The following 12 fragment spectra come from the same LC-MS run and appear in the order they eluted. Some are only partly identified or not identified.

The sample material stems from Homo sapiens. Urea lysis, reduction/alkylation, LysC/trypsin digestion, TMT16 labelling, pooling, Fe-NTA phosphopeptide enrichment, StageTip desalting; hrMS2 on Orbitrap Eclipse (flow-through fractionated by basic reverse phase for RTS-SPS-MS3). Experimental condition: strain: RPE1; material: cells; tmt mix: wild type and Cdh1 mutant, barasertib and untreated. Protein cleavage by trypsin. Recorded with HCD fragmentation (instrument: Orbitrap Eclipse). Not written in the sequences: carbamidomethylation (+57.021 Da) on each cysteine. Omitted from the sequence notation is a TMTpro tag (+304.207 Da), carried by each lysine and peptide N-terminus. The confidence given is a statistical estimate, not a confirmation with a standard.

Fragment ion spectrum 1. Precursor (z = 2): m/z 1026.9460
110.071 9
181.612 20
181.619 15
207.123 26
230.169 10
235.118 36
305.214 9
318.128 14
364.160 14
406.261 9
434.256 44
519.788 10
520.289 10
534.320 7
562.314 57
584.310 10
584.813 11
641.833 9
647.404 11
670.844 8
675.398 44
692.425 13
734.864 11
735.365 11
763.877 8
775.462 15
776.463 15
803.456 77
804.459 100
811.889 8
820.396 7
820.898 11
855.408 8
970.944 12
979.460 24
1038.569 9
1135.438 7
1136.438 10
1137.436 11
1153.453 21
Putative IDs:
- EQLQPHENGEGNS(ph)ET | 0.85
- anything else | 0.15
Calculated mass: 2051.8758 Da | Share of listed intensity explained: 43%
Peak identities:
ion	m/z
H immonium	110.07
cleaved tag	305.21
y3-98	318.13
internal-PHE	364.16
a1	406.26
b1	434.26
a2	534.32
b2	562.31
a3	647.40
b3	675.40
a4	775.46
a4 iso1	776.46
b4	803.46

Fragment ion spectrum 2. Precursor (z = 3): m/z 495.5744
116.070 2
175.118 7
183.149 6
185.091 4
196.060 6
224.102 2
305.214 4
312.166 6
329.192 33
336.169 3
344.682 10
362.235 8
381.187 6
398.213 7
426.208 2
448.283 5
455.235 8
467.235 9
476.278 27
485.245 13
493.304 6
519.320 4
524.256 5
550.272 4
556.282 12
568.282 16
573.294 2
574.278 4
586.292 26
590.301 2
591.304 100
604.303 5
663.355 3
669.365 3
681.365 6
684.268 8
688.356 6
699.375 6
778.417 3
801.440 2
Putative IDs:
- GNDPLTSS(ph)PGR | 0.95
Calculated mass: 1483.6993 Da | Share of listed intensity explained: 68%
Peak identities:
ion	m/z
y1	175.12
cleaved tag	305.21
y3-17	312.17
y3	329.19
b1	362.24
y4-98	398.21
a2	448.28
b2	476.28
y5-98	485.25
b3-18	573.29
b3-17	574.28
y6-98	586.29
b3	591.30
y6	684.27
b4	688.36
y7-98	699.38
b5	801.44

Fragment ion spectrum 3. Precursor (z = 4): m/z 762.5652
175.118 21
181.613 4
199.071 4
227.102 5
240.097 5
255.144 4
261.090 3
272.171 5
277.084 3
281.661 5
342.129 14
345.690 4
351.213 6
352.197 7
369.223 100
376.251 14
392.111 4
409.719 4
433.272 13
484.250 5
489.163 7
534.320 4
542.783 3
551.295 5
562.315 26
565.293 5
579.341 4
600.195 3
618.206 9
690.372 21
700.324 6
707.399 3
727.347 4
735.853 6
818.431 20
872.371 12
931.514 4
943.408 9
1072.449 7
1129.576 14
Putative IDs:
- AGEQQLS(ph)EPEDMEM(ox)EAGDTDDPPR | 0.50
- AGEQQLS(ph)EPEDM(ox)EMEAGDTDDPPR | 0.45
The doubt is over which residue is modified.
Peak identities (first sequence):
ion	m/z
y1	175.12
internal-EP	227.10
y2-17	255.14
internal-ME	261.09
y2	272.17
internal-EM(ox)	277.08
internal-PED	342.13
y3-18	351.21
y3-17	352.20
y3	369.22
b1	376.25
b2	433.27
y4	484.25
a3	534.32
b3	562.32
b4	690.37
y6	700.32
b5	818.43
y8	872.37
b6	931.51
y9	943.41
y10	1072.45
b8-98	1129.58

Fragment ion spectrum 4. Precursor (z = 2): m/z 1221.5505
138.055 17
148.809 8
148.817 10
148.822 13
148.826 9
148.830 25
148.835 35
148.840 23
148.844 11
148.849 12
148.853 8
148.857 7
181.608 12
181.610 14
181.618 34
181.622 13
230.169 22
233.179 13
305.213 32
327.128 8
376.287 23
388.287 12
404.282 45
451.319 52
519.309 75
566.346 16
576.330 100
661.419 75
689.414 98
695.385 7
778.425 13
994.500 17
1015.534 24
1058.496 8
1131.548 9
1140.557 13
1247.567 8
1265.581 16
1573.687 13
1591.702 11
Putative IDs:
- VDGIPNDS(ph)SDSEM(ox)EDK | 0.55
- VDGIPNDSS(ph)DSEM(ox)EDK | 0.45
The doubt is over which residue is modified.
Peak identities (first sequence):
ion	m/z
cleaved tag	305.21
internal-PND	327.13
a1	376.29
b1	404.28
y1	451.32
b2	519.31
y2	566.35
b3	576.33
a4	661.42
b4	689.41
y3	695.39
y4-64	778.43
y6-64	994.50
b7	1015.53
y6	1058.50

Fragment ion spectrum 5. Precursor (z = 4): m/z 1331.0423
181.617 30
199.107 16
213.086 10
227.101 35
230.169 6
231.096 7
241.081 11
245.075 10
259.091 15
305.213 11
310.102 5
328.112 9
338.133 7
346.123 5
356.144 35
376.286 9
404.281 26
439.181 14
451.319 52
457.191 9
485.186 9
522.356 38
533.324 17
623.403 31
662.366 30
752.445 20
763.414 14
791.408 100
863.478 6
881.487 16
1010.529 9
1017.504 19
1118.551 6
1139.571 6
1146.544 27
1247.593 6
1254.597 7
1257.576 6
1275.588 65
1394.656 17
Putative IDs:
- VEEEPEEEPEETAEDTTEDTEQDEDEEM(ox)DVGT(ph)DEEEETAK | 0.45
- VEEEPEEEPEET(ph)AEDTTEDTEQDEDEEM(ox)DVGTDEEEETAK | 0.10
- VEEEPEEEPEETAEDT(ph)TEDTEQDEDEEM(ox)DVGTDEEEETAK | 0.10
- VEEEPEEEPEETAEDTT(ph)EDTEQDEDEEM(ox)DVGTDEEEETAK | 0.10
- anything else | 0.25
The doubt is over which residue is modified.
Peak identities (first sequence):
ion	m/z
internal-EP-28	199.11
internal-ET-18	213.09
internal-EP	227.10
internal-ET	231.10
internal-EE-18	241.08
internal-ED	245.08
internal-EE	259.09
cleaved tag	305.21
internal-EDT-18	328.11
internal-EEP-18	338.13
internal-EDT	346.12
internal-EEP	356.14
a1	376.29
b1	404.28
y1	451.32
internal-PEET	457.19
internal-EEEP	485.19
y2	522.36
b2	533.32
y3	623.40
b3	662.37
y4	752.45
a4	763.41
b4	791.41
y5-18	863.48
y5	881.49
y6	1010.53
b6	1017.50
a7	1118.55
y7	1139.57
b7	1146.54
a8	1247.59
y8	1254.60
b8-18	1257.58
b8	1275.59
y10-98	1394.66

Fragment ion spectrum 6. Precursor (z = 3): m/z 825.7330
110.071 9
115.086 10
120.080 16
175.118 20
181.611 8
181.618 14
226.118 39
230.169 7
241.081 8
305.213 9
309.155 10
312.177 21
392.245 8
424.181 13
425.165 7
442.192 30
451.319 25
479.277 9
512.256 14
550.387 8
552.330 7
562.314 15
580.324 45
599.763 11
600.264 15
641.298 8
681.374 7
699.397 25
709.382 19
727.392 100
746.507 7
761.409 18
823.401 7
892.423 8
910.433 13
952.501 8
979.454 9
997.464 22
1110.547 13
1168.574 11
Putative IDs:
- SSTFPQTDVLSSS(ph)LEAEHR | 0.85
- SSTFPQTDVLSS(ph)SLEAEHR | 0.10
The doubt is over which residue is modified.
Calculated mass: 2474.1651 Da | Share of listed intensity explained: 72%
Peak identities (first sequence):
ion	m/z
H immonium	110.07
F immonium	120.08
y1	175.12
internal-PQ	226.12
cleaved tag	305.21
y2	312.18
b1	392.25
internal-PQTD	442.19
b2	479.28
y4	512.26
a3	552.33
b3-18	562.31
b3	580.32
y5	641.30
a4	699.40
b4-18	709.38
b4	727.39
y7-98	823.40
y8-98	910.43
b6	952.50
y9-98	997.46
y10-98	1110.55
b8	1168.57

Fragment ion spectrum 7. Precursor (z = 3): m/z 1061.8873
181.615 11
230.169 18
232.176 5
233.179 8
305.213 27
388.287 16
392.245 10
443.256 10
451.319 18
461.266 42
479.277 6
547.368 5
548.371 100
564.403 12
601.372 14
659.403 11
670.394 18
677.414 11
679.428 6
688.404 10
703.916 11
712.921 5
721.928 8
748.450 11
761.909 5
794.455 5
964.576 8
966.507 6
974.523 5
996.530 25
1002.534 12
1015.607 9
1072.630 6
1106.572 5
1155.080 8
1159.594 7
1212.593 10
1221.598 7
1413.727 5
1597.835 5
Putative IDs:
- SSPYGT(ph)LKPEEM(ox)SGPGLAEPK | 0.50
- SS(ph)PYGTLKPEEM(ox)SGPGLAEPK | 0.35
- anything else | 0.15
The doubt is over which residue is modified.
Peak identities (first sequence):
ion	m/z
cleaved tag	305.21
b1	392.25
y1	451.32
b2-18	461.27
b2	479.28
y2	548.37
y3-18	659.40
y3	677.41
b8-98(2+)	712.92
y4	748.45
b8(2+)	761.91
y7	1015.61
y8	1072.63
y13-64	1597.84

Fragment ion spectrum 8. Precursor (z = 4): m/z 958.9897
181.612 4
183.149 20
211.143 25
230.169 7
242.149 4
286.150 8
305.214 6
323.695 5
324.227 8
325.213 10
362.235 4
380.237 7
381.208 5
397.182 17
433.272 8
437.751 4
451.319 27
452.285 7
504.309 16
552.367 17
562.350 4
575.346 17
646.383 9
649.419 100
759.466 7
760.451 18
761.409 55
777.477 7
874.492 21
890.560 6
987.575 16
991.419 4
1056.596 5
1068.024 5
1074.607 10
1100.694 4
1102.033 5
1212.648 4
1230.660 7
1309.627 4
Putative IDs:
- GAAAADLLSSS(ph)PESQHGGTQSPGGGQPLLQPTK | 0.55
- GAAAADLLSSSPESQHGGTQS(ph)PGGGQPLLQPTK | 0.25
- GAAAADLLSS(ph)SPESQHGGTQSPGGGQPLLQPTK | 0.10
- GAAAADLLSSSPES(ph)QHGGTQSPGGGQPLLQPTK | 0.05
The doubt is over which residue is modified.
Peak identities (first sequence):
ion	m/z
internal-PL-28	183.15
internal-PL	211.14
internal-LQ	242.15
cleaved tag	305.21
internal-PLL	324.23
y3(2+)	325.21
b1	362.24
y4-18(2+)	380.24
internal-PGGGQ	397.18
b2	433.27
y1	451.32
internal-QPLL	452.29
b3	504.31
y2	552.37
b4	575.35
b5	646.38
y3	649.42
y4-18	759.47
y4-17	760.45
b6	761.41
y4	777.48
b7	874.49
y5	890.56
b8	987.58
b9-18	1056.60
b9	1074.61
y7	1100.69
b11-98	1230.66

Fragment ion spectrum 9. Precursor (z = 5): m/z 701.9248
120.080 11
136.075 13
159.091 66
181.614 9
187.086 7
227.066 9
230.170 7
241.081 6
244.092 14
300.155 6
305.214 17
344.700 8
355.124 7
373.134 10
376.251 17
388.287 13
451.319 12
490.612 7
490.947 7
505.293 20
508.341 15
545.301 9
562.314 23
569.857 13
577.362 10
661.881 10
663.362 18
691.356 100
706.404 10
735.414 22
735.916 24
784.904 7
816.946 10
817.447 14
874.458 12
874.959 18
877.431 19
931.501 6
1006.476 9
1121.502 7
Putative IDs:
- AEGEWEDQEALDYFS(ph)DKES(ph)GK | 0.50
- AEGEWEDQEALDY(ph)FSDKES(ph)GK | 0.45
The doubt is over which residue is modified.
Peak identities (first sequence):
ion	m/z
F immonium	120.08
Y immonium	136.08
W immonium	159.09
internal-DQ	244.09
internal-ALD	300.16
cleaved tag	305.21
internal-EDQ-18	355.12
internal-EDQ	373.13
b1	376.25
y1	451.32
b2	505.29
y2	508.34
b3	562.31
y5-98(2+)	569.86
y3-98	577.36
a4	663.36
b4	691.36
y4-98	706.40
b5	877.43
b6	1006.48
b7	1121.50

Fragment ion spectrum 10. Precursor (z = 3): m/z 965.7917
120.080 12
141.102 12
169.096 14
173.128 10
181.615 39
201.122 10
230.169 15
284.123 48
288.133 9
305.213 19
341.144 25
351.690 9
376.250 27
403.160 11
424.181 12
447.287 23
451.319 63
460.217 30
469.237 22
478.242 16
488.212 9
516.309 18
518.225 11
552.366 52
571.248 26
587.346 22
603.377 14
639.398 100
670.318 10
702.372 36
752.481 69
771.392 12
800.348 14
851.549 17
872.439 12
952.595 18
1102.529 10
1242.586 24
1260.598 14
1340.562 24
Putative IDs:
- AAS(ph)ADSTTEGT(ph)PADGFTVLSTK | 0.45
- AAS(ph)ADS(ph)TTEGTPADGFTVLSTK | 0.25
- AAS(ph)ADST(ph)TEGTPADGFTVLSTK | 0.15
- AAS(ph)ADSTT(ph)EGTPADGFTVLSTK | 0.10
The doubt is over which residue is modified.
Peak identities (first sequence):
ion	m/z
F immonium	120.08
internal-PA-28	141.10
internal-PA	169.10
internal-TV-28	173.13
internal-TV	201.12
internal-PAD	284.12
cleaved tag	305.21
internal-PADG	341.14
b1	376.25
b2	447.29
y1	451.32
internal-PADGF	488.21
b3-98	516.31
y2	552.37
b4-98	587.35
y3	639.40
b5-98	702.37
y4	752.48
b5	800.35
y5	851.55
y6	952.60

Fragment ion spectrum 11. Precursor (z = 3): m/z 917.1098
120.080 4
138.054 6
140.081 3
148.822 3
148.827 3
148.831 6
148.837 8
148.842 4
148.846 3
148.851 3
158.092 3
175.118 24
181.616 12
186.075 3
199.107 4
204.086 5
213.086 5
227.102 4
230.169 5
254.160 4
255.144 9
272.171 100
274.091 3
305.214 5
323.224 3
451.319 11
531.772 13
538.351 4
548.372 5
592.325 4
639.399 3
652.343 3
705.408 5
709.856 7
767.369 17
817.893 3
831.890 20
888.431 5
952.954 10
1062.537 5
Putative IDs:
- DRLEEDLQDDEIEMLVDDPR | 0.90
Calculated mass: 2748.3085 Da | Share of listed intensity explained: 67%
Peak identities:
ion	m/z
y1-17	158.09
y1	175.12
internal-DP	213.09
y2-18	254.16
y2-17	255.14
y2	272.17
cleaved tag	305.21
b6(2+)	531.77
b8(2+)	652.34
b9(2+)	709.86
b10(2+)	767.37
b11(2+)	831.89
b12(2+)	888.43
b13(2+)	952.95
b6	1062.54

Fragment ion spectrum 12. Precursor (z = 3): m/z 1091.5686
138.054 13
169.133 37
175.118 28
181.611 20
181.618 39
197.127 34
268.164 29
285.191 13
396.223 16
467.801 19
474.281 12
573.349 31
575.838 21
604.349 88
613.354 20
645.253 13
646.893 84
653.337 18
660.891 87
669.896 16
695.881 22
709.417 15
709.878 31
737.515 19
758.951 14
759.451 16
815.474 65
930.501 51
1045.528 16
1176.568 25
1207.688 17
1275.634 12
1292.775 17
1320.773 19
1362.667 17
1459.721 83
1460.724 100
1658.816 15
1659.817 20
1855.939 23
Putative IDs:
- KQS(ph)SEGIPVAQPSVMDDIEVWLR | 0.90
- KQSS(ph)EGIPVAQPSVMDDIEVWLR | 0.05
The doubt is over which residue is modified.
Calculated mass: 3271.6809 Da | Share of listed intensity explained: 78%
Peak identities (first sequence):
ion	m/z
internal-PV-28	169.13
y1	175.12
internal-PV	197.13
internal-GIP	268.16
internal-PVAQ	396.22
b3-98(2+)	467.80
y3	474.28
y4	573.35
b5-98(2+)	575.84
b6-98(2+)	604.35
internal-PSVMDD	645.25
b6(2+)	653.34
b7-98(2+)	660.89
b8-98(2+)	709.42
b7(2+)	709.88
b1	737.52
b9-98(2+)	758.95
b9-98(2+) iso1	759.45
y6	815.47
y7	930.50
y8	1045.53
y9	1176.57
b6-98	1207.69
y10	1275.63
b7-98	1320.77
y11	1362.67
y12	1459.72
y12 iso1	1460.72
y14	1658.82
y14 iso1	1659.82